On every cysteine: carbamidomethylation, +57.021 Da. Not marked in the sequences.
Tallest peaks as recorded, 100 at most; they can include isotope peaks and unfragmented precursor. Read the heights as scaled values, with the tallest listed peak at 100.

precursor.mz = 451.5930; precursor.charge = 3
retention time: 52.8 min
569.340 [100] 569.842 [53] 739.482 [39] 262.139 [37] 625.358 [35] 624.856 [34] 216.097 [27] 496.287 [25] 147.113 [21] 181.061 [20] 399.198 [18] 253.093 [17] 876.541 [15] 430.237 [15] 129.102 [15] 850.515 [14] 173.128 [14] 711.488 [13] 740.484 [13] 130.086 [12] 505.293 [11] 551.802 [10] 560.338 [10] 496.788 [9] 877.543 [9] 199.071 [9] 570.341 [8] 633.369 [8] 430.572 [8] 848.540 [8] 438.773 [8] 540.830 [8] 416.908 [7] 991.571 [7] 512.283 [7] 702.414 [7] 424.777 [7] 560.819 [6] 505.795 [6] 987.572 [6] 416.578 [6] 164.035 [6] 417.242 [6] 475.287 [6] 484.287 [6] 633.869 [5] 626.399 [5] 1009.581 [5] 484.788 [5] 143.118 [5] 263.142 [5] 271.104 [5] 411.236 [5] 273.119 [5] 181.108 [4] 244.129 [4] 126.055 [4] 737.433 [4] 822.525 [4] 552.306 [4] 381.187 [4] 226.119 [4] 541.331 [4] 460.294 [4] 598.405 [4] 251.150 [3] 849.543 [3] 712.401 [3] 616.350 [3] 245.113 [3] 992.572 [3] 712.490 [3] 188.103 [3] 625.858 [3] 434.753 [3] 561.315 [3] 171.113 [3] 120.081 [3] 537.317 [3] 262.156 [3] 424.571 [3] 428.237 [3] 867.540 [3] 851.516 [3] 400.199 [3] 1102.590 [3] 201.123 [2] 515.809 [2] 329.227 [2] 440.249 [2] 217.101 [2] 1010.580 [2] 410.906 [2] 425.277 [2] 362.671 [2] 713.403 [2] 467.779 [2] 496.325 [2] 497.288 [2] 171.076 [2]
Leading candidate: SQGLVRSLLHDK
ID confidence: 99%
Explained intensity: 57%
Cleavages seen: 10 of 11
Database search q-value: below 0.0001
Species: Trichoplusia ni
Observed mass: 1351.757 Da
Ion assignments: 569.340 y10^2+ | 569.842 y10^2+ iso1 | 262.139 y2 | 625.358 y11-NH3^2+ iso1 | 624.856 y11-NH3^2+ | 216.097 b2 | 147.113 y1 | 399.198 y3 | 253.093 internal-HD | 129.102 y1-H2O | 173.128 internal-SL-CO | 130.086 y1-NH3 | 560.338 y10-H2O^2+ | 199.071 b2-NH3 | 570.341 y10^2+ iso2 | 633.369 y11^2+ | 540.830 y9^2+ | 512.283 y4 | 475.287 y8-H2O^2+ | 484.287 y8^2+ | 633.869 y11^2+ iso1 | 484.788 y8^2+ iso1 | 143.118 internal-GL-CO | 263.142 y2 iso1 | 273.119 b3 | 244.129 y2-H2O | 381.187 y3-H2O | 541.331 y9^2+ iso1 | 251.150 internal-LH | 712.401 y6 | 245.113 y2-NH3 | 188.103 a2 | 625.858 y11-NH3^2+ iso2 | 434.753 y7^2+ | 171.113 internal-GL | 537.317 b10-H2O^2+ | 400.199 y3 iso1 | 201.123 internal-SL | 217.101 b2 iso1 | 713.403 y6 iso1

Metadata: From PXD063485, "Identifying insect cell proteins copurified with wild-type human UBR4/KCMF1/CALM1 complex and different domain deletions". The specimen is from Trichoplusia ni. Protein cleavage by trypsin. Data were collected with HCD fragmentation on Orbitrap Exploris 480.